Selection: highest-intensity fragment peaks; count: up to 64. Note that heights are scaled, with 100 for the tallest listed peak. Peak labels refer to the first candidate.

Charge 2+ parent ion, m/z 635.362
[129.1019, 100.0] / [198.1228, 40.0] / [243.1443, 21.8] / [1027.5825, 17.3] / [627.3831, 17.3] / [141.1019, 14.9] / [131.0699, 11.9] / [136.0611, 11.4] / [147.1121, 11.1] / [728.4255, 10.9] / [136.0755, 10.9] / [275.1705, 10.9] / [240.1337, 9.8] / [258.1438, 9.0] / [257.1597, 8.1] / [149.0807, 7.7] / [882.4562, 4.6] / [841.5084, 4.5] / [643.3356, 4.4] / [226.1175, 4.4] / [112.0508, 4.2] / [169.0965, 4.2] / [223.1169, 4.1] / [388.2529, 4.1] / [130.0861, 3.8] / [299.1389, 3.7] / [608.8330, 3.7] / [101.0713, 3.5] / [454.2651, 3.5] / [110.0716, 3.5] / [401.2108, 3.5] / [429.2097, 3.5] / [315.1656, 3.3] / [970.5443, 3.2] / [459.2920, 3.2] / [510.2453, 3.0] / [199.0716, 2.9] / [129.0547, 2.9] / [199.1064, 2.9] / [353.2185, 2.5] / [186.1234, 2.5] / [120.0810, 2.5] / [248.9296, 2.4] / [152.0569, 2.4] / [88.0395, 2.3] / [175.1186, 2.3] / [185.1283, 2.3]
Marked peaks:
101.0713 → imm. Q
129.1019 → y1-H2O+
130.0861 → y1-NH3+
147.1121 → y1+
226.1175 → b2-NH3+
240.1337 → internal-PAA
243.1443 → b2+
257.1597 → y2-H2O+
258.1438 → y2-NH3+
275.1705 → y2+
315.1656 → internal-KGE
353.2185 → internal-PAAI
388.2529 → y3+
401.2108 → a4+
429.2097 → b4+
459.2920 → y4+
627.3831 → y6+
643.3356 → b6+
728.4255 → y7+
841.5084 → y8+
882.4562 → b9+
970.5443 → y9+
1027.5825 → y10+
Top hit: (cam)-GKGEITPAAIQK - toss-up; or GK(cam)GEITPAAIQK - long shot
The peaks do not settle the modification site.
Measured neutral mass: 1268.709 Da

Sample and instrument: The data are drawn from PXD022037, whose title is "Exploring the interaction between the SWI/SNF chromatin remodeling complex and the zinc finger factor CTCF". Taxon: Homo sapiens. Experimental condition: strain: WiT49; material: cell lysate immunoprecipitate; genotype: CTCF overexpression; treatment: anti-CTCF immunoprecipitation; lysate pretreatment: Benzonase. Digestion of the proteins employed trypsin. The instrument in this experiment was Q Exactive HF; ions were fragmented by HCD.